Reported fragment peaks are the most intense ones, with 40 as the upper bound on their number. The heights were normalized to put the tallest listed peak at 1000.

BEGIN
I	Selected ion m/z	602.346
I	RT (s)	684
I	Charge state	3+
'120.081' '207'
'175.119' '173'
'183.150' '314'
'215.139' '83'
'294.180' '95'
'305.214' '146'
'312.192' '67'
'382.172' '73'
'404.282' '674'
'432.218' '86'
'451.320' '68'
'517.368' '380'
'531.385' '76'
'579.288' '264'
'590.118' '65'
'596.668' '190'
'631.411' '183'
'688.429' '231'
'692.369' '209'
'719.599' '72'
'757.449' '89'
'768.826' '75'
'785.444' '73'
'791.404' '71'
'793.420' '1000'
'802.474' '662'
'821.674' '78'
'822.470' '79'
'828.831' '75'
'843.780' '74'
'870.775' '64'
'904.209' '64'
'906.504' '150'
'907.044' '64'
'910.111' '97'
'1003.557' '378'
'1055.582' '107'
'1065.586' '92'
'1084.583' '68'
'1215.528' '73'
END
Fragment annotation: 175.119 -> y1, 432.218 -> y3, 579.288 -> y4, 692.369 -> y5, 793.420 -> y6, 906.504 -> y7, 1003.557 -> y8, 404.282 -> b1, 517.368 -> b2, 631.411 -> b3, 688.429 -> b4, 802.474 -> b5, 785.444 -> b5-NH3, 596.668 -> parent-NH3^3, 215.139 -> int. IT, 294.180 -> int. PIT-H2O, 312.192 -> int. PIT, 120.081 -> F immonium, 305.214 -> cleaved tag
Peptide: (tmtpro)-VINGNPITIFQER
Match confidence: 99%
Modifications: a TMTpro tag on the N-terminus
Elemental formula: C75[13C]7H134N20[15N]2O23
Share of listed intensity explained: 74%
Backbone bonds with an ion: 11 of 12
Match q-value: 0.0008
Measured neutral mass: 1804.016 Da
Order not fixed by the main ion series: Q11-E12

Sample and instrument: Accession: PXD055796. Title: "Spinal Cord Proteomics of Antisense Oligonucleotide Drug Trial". Species: Homo sapiens. Recorded for this sample: run type: fraction series; material: spinal cord tissue; extract: high-pH reversed-phase peptide fraction; fraction: 23. Enzymatic digestion was performed using trypsin. Fragment spectra were generated by HCD and measured on Orbitrap Astral.